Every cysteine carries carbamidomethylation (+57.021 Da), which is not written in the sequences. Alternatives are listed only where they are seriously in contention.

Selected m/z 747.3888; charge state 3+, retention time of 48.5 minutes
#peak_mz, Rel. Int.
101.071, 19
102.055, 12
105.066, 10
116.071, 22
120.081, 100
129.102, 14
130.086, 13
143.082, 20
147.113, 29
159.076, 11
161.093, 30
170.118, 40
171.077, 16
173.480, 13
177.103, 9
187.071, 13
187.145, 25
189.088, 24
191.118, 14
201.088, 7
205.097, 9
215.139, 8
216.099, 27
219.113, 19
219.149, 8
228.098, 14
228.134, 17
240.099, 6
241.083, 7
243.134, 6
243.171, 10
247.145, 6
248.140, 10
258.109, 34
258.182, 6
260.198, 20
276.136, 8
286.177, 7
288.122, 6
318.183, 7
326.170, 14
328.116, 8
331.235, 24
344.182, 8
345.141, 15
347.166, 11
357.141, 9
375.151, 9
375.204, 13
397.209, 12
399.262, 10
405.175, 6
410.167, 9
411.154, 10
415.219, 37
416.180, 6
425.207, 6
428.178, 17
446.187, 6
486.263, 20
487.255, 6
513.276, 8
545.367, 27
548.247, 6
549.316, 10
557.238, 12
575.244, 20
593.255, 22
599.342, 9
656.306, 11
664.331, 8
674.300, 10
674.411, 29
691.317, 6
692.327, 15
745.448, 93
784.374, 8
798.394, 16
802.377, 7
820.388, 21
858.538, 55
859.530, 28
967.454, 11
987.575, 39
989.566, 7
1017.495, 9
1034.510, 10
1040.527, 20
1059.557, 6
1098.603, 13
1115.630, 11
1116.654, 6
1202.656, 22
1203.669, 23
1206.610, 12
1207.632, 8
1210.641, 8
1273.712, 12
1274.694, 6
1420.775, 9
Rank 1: STGEAFVQFASQEIAEK(+86.04)ALK - 90%
Modifications: hydroxyisobutyrylation on K17 | Formula: C100H158N24O34 | Mass error: +3.3 ppm | Matched intensity: 73% | Bond coverage: 17 of 19 | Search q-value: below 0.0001 | Measured neutral mass: 2239.145 Da | Order not shown by the fragments: S1-T2, G3-E4
Fragment assignments: 120.08 is imm F, 745.45 is y6, 858.54 is y7, 987.58 is y8, 415.22 is internal-AEK(+86.04), 258.11 is internal-QE, 161.09 is a2, 674.41 is y5, 147.11 is y1, 545.37 is y4, 216.10 is internal-SQ, 331.24 is y3, 189.09 is b2, 1203.67 is y10 13C, 593.26 is b6, 1202.66 is y10, 820.39 is b8, 575.24 is b6-18, 260.20 is y2, 101.07 is imm Q, 219.11 is internal-AF, 228.13 is internal-VQ, 428.18 is b5-18, 171.08 is b2-18, 345.14 is internal-SQE, 692.33 is b7, 228.10 is b3-18, 326.17 is internal-EK(+86.04)-18, 191.12 is internal-AF-28, 129.10 is y1-18, 187.07 is internal-GE, 130.09 is y1-17, 375.20 is internal-FVQ, 1098.60 is y9-17, 397.21 is internal-AEK(+86.04)-18, 1273.71 is y11, 102.06 is imm E, 159.08 is internal-TG, 967.45 is b9, 1115.63 is y9, 248.14 is internal-QF-28, 243.17 is y2-17, 549.32 is y9-18^2, 399.26 is internal-K(+86.04)AL, 1420.78 is y12, 357.14 is b4-18, 375.15 is b4, 215.14 is internal-EI-28, 276.14 is internal-QF, 219.15 is internal-FV-28, 344.18 is internal-EK(+86.04), 664.33 is a7, 286.18 is internal-K(+86.04)A, 802.38 is b8-18, 201.09 is internal-EA, 318.18 is internal-AFV, 288.12 is internal-TGE, 258.18 is internal-K(+86.04)A-28, 247.15 is internal-FV, 243.13 is internal-EI, 405.18 is internal-GEAF, 416.18 is internal-ASQE, 240.10 is internal-QE-18, 446.19 is b5

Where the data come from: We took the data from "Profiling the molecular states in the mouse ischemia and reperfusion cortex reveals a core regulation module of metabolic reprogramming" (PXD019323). The analysed material came from Mus musculus. Protein digestion was performed with trypsin. MS/MS on Q Exactive Plus, fragmentation by HCD.